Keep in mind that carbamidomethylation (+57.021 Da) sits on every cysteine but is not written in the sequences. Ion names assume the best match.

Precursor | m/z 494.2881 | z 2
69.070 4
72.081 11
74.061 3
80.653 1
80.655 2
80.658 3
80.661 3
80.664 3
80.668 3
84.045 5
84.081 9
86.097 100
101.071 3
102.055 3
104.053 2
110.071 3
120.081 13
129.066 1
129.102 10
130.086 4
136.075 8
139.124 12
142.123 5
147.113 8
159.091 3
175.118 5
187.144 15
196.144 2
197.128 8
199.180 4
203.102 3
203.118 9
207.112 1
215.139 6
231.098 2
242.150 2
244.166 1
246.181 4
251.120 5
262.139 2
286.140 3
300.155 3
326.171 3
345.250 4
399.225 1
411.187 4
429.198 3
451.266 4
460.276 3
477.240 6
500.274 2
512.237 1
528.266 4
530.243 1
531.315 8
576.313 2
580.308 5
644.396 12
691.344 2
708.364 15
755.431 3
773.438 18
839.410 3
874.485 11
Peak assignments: y1 +K (147.113); y2 +V (246.181); y3 +V (345.250); y4 +D (460.276); y5 +A (531.315); y6 +L (644.396); y7 +E (773.438); y8 +T (874.485); b2 +IT (215.139); y1-H2O (129.102); y1-NH3 (130.086); y7-H2O (755.431); b2-H2O (197.128); b3-H2O (326.171); a2 (187.144); int(TE-CO) (203.102); int(TE) (231.098); int(ADV) (286.140); int(LAD) (300.155); int(LADV) (399.225); int(ELAD) (429.198); Imm-V (72.081); Imm-T (74.061); Imm-E-H2O (84.045); Imm-K-NH3 (84.081); Imm-L/I (86.097); Imm-E (102.055)
Proposed sequence: ITELADVVK
Probability: 99%
Competing matches: none
Chemical formula: C44H78N10O15 | Monoisotopic mass: 986.5648 Da | Mass error: -3.2 ppm | Explained intensity: 64% | Bonds covered: 8 of 8
Further peaks fit a co-eluting peptide: FMQELYR [z=2] - y1 (175.118); y3 (451.266); y4 (580.308); y5 (708.364); y6 (839.410)

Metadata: The sample was sourced from Schistosoma mansoni. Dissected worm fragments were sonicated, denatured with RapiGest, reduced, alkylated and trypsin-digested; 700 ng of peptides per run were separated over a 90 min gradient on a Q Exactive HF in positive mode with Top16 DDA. Recorded for this sample: material: esophageal fragment of adult worm; time: adult, 45 days after mouse infection. Digestion enzyme: trypsin. Instrument = Q Exactive HF.